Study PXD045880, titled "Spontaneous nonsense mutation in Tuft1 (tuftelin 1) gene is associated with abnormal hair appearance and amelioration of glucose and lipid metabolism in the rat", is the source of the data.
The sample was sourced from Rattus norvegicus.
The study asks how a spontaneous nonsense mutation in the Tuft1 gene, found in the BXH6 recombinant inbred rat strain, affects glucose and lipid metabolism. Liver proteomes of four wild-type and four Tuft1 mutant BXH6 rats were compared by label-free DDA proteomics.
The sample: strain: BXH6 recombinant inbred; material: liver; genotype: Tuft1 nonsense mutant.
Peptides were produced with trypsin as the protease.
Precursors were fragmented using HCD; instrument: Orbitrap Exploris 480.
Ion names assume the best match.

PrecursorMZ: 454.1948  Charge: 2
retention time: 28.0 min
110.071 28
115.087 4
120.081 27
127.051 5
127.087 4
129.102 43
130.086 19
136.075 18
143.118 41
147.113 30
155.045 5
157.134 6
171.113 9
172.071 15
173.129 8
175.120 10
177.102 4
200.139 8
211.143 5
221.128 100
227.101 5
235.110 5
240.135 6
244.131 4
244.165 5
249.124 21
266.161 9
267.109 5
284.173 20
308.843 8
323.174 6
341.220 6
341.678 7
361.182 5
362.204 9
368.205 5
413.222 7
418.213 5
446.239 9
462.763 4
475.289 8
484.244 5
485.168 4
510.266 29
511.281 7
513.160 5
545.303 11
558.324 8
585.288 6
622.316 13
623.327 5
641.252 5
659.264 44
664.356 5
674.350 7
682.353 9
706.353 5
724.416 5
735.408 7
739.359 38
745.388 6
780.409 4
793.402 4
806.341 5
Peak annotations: [(147.113, "y1 +K"), (284.173, "y2 +H"), (413.222, "y3 +E"), (510.266, "y4 +P"), (659.264, "y5 +C(+45.99)"), (806.341, "y6 +F"), (249.124, "b2 +TF"), (129.102, "y1-H2O"), (130.086, "y1-NH3"), (266.161, "y2-H2O"), (641.252, "y5-H2O"), (221.128, "a2"), (227.101, "int PE"), (267.109, "int EH"), (513.160, "int C(+45.99)PEH"), (110.071, "immonium H"), (120.081, "immonium F")]
Sequences that fit: {"TFC(+45.99)PEHK": "99%"}
Chemical formula: C39H58N10O11S2; Theoretical neutral mass: 906.3728 Da; Error: +2.5 ppm; Explained intensity: 51%; Order taken from the database: none